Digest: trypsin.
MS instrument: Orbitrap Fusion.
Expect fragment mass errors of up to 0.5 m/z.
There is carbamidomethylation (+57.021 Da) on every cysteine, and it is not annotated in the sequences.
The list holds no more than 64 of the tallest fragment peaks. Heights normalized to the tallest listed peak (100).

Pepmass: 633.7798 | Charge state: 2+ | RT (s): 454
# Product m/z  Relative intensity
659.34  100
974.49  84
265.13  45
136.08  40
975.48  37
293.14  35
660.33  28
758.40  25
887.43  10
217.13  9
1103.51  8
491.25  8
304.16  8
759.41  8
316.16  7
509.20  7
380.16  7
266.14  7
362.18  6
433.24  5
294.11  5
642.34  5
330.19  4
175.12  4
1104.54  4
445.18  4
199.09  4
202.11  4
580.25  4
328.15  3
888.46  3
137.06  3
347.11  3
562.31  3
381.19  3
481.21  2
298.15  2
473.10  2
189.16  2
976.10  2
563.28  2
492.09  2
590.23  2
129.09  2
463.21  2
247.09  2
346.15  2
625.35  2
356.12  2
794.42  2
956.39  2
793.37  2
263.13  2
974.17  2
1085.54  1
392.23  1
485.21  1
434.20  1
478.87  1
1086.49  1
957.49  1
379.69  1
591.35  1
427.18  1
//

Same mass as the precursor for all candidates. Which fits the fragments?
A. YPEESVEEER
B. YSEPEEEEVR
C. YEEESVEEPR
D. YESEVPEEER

D fits best.

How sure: very high
Assignments:
m/z 175.12: y1+
m/z 265.13: a2+
m/z 293.14: b2+
m/z 304.16: y2+
m/z 330.19: y5++
m/z 362.18: b3-H2O+
m/z 380.16: b3+
m/z 433.24: y3+
m/z 434.20: y3+ isotope
m/z 481.21: a4+
m/z 491.25: b4-H2O+
m/z 492.09: b4-H2O+ isotope
m/z 509.20: b4+
m/z 562.31: y4+
m/z 580.25: a5+
m/z 642.34: y5-NH3+
m/z 659.34: y5+
m/z 660.33: y5+ isotope
m/z 758.40: y6+
m/z 759.41: y6+ isotope
m/z 887.43: y7+
m/z 888.46: y7+ isotope
m/z 974.49: y8+
m/z 975.48: y8+ isotope
m/z 1103.51: y9+
m/z 1104.54: y9+ isotope